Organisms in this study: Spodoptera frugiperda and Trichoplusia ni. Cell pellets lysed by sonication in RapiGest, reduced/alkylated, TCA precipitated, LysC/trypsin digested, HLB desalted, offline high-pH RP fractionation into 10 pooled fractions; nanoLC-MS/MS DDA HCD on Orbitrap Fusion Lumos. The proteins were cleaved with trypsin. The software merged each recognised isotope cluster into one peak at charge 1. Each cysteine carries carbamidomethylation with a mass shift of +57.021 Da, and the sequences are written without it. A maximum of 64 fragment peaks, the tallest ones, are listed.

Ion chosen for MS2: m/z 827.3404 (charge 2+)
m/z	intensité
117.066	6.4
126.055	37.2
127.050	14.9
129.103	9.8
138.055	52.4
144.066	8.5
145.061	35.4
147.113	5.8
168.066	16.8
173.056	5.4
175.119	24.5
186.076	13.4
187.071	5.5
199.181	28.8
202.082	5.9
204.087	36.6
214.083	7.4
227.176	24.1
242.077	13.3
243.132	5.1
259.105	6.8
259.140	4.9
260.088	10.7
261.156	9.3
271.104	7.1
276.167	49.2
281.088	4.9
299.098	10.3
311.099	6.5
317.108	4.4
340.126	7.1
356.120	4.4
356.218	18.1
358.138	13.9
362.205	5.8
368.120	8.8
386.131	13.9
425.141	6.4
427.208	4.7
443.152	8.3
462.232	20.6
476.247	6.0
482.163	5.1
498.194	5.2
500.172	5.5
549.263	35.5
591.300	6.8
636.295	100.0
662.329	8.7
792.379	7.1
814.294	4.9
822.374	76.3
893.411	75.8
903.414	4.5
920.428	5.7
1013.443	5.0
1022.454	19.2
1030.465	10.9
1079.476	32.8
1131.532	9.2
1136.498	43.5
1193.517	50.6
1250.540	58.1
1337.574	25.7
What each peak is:
y6+: 636.295
y7+: 822.374
y8+: 893.411
y13+: 1250.540
y12+: 1193.517
y2+: 276.167
y11+: 1136.498
y5+: 549.263
b2+: 145.061
y10+: 1079.476
y14+: 1337.574
y1+: 175.119
y4+: 462.232
y9+: 1022.454
b2-H2O+: 127.050
b5-H2O+: 386.131
b3-H2O+: 242.077
b3+: 260.088
b4-H2O+: 299.098
b6-H2O+: 443.152
int(GSGG): 259.105
a2+: 117.066
int(GSG): 202.082
int(GE): 187.071
b7-H2O+: 500.172
int(N[+0.9840]G): 173.056
y2-NH3+: 259.140
b11-H2O+: 814.294
b4+: 317.108
Peptide: GSN[+0.9840]GSGGGGEAWSSGETR
Assignment confidence: 0.98
Formula: C64H96N22O30
Calculated monoisotopic mass: 1652.6663 Da
Backbone bonds with an ion: 15 of 17
Order not shown by the fragments: G1-S2, G15-E16